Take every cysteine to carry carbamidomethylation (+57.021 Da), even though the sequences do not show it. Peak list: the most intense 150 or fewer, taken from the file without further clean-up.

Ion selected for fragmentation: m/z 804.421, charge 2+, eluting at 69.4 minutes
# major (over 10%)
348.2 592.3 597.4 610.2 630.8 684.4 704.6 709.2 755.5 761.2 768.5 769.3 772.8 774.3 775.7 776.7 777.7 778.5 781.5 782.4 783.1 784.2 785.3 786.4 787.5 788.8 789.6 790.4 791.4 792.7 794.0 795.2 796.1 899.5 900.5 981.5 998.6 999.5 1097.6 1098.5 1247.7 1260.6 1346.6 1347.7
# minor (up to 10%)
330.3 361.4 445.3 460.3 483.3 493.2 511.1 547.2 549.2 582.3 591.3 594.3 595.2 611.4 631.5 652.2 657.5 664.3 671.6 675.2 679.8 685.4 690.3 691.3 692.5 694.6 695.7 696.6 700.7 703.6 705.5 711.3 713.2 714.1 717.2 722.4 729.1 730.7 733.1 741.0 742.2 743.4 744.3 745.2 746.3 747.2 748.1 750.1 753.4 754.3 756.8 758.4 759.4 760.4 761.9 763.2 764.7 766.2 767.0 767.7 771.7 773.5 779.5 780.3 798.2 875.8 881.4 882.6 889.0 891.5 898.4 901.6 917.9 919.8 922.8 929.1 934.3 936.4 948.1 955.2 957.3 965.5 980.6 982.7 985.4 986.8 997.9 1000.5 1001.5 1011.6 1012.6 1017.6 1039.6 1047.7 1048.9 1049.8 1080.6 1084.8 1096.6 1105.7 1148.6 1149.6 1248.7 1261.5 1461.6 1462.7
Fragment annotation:
- y4, 460.3
- y5, 597.4
- y6, 684.4
- y8, 899.5
- y9, 998.6
- y10, 1097.6
- y11, 1260.6
- y11^2+, 630.8
- y12^2+, 704.6
- b3, 348.2
- b9, 1011.6
- b10, 1148.6
- b11, 1247.7
- b12, 1346.6
- y8-H2O, 881.4
- y9-H2O, 980.6
- y9-NH3, 981.5
- y10-NH3, 1080.6
- b4-H2O, 493.2
- b5-H2O, 592.3
- b6-H2O, 691.3
- a4, 483.3
- a5, 582.3
- precursor-H2O^2+, 795.2
- b6-H2O iso1, 692.5
- y8 iso1, 900.5
- y9-NH3 iso1, 982.7
- y9 iso1, 999.5
- b9 iso1, 1012.6
- y10 iso1, 1098.5
- b11 iso1, 1248.7
- y11 iso1, 1261.5
- b12 iso1, 1347.7
Possible identities:
1. SLFYVVTNSHVVDK (99%)
Share of listed intensity explained: 35% | Source protein: Periplasmic serine protease DO (BB_0104, O51131) | Position in protein: 110-123 | Organism: Borreliella burgdorferi | Precursor neutral mass: 1606.827 Da

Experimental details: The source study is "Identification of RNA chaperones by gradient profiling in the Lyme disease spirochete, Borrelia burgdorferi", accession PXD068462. The sample comes from Borreliella burgdorferi. The sample: run type: fraction series; strain: B31-5A4; material: cell lysate; medium: BSK-II medium; extract: glycerol gradient 10-40% fraction; fraction: fraction 7. Digestion of the proteins employed trypsin. These are CID spectra acquired on LTQ Orbitrap Velos. Expect fragment mass errors of up to 0.5 m/z.